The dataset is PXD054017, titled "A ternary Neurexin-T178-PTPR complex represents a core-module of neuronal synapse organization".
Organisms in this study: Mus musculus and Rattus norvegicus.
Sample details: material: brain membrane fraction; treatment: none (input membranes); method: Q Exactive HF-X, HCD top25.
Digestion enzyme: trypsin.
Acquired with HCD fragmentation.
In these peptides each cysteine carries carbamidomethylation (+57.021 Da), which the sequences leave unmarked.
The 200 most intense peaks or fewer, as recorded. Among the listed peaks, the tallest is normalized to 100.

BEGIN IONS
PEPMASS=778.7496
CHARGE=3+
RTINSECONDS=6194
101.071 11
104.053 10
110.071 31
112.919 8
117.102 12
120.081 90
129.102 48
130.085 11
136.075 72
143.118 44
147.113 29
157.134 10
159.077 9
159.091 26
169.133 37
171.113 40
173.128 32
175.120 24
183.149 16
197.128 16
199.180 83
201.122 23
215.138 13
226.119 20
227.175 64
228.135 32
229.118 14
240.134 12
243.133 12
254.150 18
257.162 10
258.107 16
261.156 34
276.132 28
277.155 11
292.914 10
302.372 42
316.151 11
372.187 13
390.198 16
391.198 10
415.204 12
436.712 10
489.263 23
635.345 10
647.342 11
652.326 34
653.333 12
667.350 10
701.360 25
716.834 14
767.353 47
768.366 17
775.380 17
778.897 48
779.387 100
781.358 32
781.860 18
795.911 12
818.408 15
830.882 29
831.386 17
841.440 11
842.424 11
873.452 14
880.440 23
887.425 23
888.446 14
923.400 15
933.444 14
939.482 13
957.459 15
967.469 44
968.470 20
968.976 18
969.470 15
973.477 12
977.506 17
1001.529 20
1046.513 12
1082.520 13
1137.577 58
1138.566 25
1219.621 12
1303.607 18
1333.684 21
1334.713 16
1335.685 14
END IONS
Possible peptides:
#1 ILFQNQKEPVGLSIDYVENK: high
Mods: none
Elemental formula: C106H168N26O33
Precursor mass error: +0.1 ppm
Share of listed intensity explained: 43%
Bond coverage: 12 of 19
Neutral mass: 2333.227 Da
Order not fixed by the main ion series: F3-Q6, K7-E8, P9-V10, G11-L12
Ions assigned:
101.071  imm. Q
120.081  imm. F
129.102  y1-18
130.085  y1-17
136.075  imm. Y
147.113  y1
199.180  a2
227.175  b2
254.150  internal PVG
261.156  y2
316.151  internal SID
372.187  y3-18
390.198  y3
489.263  y4
652.326  y5
653.333  y5 M+1
667.350  y12^2
767.353  y6
768.366  y6 M+1
795.911  y14^2
880.440  y7
967.469  y8
968.470  y8 M+1
969.470  y8 M+2
1001.529  b8
1137.577  y10
1138.566  y10 M+1
1219.621  y11-17
1333.684  y12